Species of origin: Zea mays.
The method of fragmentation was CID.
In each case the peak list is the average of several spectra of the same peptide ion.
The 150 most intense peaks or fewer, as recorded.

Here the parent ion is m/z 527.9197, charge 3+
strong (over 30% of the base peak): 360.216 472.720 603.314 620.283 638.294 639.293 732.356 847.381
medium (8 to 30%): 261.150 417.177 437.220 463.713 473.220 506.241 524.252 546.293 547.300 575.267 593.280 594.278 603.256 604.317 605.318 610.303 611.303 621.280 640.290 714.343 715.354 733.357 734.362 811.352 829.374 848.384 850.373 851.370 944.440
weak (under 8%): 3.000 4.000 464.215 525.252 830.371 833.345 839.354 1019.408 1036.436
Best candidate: IHWSNPDEGWVGGK
Probability: 99%
Modified residues: none | Elemental formula: C72H100N20O21 | Monoisotopic mass: 1580.7372 Da | Intensity explained: 93% | Bonds covered: 9 of 13
Ions assigned:
y3	261.150
y4	360.216
y5	546.293
y6	603.314
y7	732.356
y8	847.381
y9	944.440
y9++	472.720
b3	437.220
b4	524.252
b5	638.294
b7	850.373
b9	1036.436
y7-H2O	714.343
y8-H2O	829.374
y9-H2O++	463.713
b4-H2O	506.241
b5-H2O	620.283
b7-NH3	833.345
b7-NH3++	417.177
b9-NH3	1019.408
a5	610.303
y9-H2O++ iso1	464.215
y9++ iso1	473.220
b4 iso1	525.252
y5 iso1	547.300
y6 iso1	604.317
y6 iso2	605.318
a5 iso1	611.303
b5-H2O iso1	621.280
b5 iso1	639.293
b5 iso2	640.290
y7-H2O iso1	715.354
y7 iso1	733.357
y7 iso2	734.362
y8-H2O iso1	830.371
y8 iso1	848.384
b7 iso1	851.370